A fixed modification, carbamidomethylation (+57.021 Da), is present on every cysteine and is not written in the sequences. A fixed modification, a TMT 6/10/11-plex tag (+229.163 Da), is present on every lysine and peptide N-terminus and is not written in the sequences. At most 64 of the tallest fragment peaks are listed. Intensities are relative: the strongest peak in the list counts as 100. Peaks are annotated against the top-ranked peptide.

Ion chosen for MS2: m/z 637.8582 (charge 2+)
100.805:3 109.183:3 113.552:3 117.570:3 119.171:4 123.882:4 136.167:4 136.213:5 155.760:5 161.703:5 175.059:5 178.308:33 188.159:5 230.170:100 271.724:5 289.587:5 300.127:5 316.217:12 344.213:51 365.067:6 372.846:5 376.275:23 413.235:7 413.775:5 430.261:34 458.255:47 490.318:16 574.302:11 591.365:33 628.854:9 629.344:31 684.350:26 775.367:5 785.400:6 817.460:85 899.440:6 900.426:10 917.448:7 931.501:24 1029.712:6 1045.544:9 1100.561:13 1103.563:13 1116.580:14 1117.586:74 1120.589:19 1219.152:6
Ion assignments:
230.170	whole tag
316.217	a1
344.213	b1
376.275	y1
430.261	a2
458.255	b2
490.318	y2
591.365	y3
628.854	prec-H2O 2+
629.344	prec-NH3 2+
684.350	b4
785.400	b5
817.460	y5
899.440	b6
931.501	y6
Interpretation: NNPETNK, probability 98%
Theoretical neutral mass: 1273.7032 Da | Explained intensity: 62% | Organism: Mus musculus | Observed mass: 1273.702 Da | Order not fixed by the main ion series: P3-E4

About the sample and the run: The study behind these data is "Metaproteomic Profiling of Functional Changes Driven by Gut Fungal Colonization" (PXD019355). Sample origin: Mus musculus. Experimental condition: material: jejunal tissue. enzyme=trypsin. These are HCD spectra acquired on Orbitrap Fusion Lumos.